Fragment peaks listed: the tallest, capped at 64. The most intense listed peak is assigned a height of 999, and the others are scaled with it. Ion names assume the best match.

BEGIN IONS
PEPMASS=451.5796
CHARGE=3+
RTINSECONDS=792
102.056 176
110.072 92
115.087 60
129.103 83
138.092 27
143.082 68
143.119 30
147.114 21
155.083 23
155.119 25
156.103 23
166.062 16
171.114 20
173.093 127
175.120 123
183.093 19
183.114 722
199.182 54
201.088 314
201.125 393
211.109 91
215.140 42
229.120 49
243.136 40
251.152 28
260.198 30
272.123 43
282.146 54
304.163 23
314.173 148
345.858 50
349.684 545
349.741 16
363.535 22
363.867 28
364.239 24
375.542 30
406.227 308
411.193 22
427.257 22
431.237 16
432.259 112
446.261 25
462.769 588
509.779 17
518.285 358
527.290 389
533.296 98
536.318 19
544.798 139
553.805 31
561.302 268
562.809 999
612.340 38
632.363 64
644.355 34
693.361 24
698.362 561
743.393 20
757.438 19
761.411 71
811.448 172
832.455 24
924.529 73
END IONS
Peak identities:
175.120,y1
304.163,y2
432.259,y3
561.302,y4
698.362,y5
349.684,y5++
811.448,y6
406.227,y6++
924.529,y7
462.769,y7++
527.290,y8++
562.809,y9++
375.542,y9+++
612.340,y10++
229.120,b2
518.285,y8-H2O++
553.805,y9-H2O++
211.109,b2-H2O
282.146,b3-H2O
411.193,b4-H2O
102.056,a1
201.125,a2
143.119,int(VA-CO)
171.114,int(VA)
173.093,int(AE-CO)
201.088,int(AE)
215.140,int(EL-CO)
243.136,int(EL)
251.152,int(LH)
314.173,int(AEL)
364.239,int(LLH)
427.257,int(AELL)
110.072,imm H
Candidate: EVAELLHEKER - almost certain
Modifications: none
Monoisotopic mass: 1351.7096 Da
Mass error: +5.5 ppm
Intensity explained: 77%
Backbone bonds with an ion: 10 of 10
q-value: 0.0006
Residues whose order the peaks leave open: none

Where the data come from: Taxonomy: Desulfofundulus sp. TPOSR. Conditions of this sample: strain: TPOSR (DSM 110707); genome: GCF_011393055.1; material: cells; treatment: methanol (20 mM) as electron donor; time: mid-exponential phase. Protease for the digest: trypsin. Mass spectrometer Orbitrap Exploris 480, fragmentation HCD.